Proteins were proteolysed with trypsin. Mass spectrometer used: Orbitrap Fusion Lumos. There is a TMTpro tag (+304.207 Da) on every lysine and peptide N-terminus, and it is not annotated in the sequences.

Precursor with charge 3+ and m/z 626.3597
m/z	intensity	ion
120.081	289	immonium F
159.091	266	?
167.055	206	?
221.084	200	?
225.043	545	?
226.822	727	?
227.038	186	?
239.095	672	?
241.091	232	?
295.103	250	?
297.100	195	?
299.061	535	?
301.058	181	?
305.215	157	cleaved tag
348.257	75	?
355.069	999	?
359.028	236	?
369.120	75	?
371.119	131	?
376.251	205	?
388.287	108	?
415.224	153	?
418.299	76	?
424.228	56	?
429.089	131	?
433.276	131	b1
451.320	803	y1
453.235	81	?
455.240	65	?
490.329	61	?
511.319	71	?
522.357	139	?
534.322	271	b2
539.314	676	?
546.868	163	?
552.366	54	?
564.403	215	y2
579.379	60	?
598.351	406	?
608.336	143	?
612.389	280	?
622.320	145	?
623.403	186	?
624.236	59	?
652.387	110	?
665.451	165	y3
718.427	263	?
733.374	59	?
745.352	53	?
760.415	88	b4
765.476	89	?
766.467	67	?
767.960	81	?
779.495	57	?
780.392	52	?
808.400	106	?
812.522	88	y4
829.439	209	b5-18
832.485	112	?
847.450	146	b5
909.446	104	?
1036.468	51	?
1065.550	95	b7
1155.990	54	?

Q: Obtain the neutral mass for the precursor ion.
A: 1876.057 Da, where the mass equals 3 times (m/z − 1.00728).

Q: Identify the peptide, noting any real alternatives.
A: QTPESFAFTLK (confidence 99%)

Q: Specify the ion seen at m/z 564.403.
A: That's y2 at m/z 564.403, in other words the last 2 residues (LK), charge 1+.

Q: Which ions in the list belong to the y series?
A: y1, y2, y3 and y4.

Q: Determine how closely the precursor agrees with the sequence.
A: Since the calculated m/z is 626.3603, the error works out to -1.0 ppm.

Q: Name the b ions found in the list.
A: b1, b2, b4, b5 and b7.